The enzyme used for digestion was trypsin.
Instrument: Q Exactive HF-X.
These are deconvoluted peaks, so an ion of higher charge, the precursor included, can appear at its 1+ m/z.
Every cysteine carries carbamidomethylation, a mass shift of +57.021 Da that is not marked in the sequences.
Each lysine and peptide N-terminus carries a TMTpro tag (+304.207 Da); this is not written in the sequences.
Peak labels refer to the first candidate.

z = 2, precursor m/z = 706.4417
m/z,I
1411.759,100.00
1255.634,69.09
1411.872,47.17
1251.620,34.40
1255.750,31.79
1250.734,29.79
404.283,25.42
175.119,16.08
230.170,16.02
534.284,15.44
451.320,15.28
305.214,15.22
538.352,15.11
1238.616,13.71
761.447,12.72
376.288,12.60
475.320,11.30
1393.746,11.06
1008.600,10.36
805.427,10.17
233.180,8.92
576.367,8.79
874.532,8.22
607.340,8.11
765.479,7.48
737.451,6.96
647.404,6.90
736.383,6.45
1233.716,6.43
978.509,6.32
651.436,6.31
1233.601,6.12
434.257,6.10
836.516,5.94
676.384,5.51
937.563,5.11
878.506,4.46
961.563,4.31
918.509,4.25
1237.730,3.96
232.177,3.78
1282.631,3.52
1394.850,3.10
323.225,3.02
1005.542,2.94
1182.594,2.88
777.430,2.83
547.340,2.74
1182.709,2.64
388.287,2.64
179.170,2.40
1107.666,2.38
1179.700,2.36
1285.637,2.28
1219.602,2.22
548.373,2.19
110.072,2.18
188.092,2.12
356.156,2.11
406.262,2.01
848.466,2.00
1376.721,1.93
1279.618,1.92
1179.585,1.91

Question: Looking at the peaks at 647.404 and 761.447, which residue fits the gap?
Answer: The interval measures 114.043 and matches asparagine (N), residue mass 114.043.

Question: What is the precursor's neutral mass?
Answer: It comes to 1410.869 Da, via (m/z − 1.00728) × 2.

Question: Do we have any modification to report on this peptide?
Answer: Modifications to report: none.

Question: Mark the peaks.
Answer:
  1411.87 prec
  404.28 b1
  451.32 y1
  305.21 cleaved tag
  538.35 y2
  761.45 b5
  376.29 a1
  475.32 b2
  1008.60 y7
  576.37 b3
  874.53 b6
  765.48 y4
  647.40 b4
  651.44 y3
  836.52 y5
  937.56 y6
  961.56 b7
  548.37 a3

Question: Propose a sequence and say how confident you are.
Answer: VATANLSK, 99%

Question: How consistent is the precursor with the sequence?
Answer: That is an error of -0.2 ppm, since the calculated m/z is 706.4419.

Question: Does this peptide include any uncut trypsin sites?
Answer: No missed sites.

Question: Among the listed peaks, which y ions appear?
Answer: y1, y2, y3, y4, y5, y6 and y7.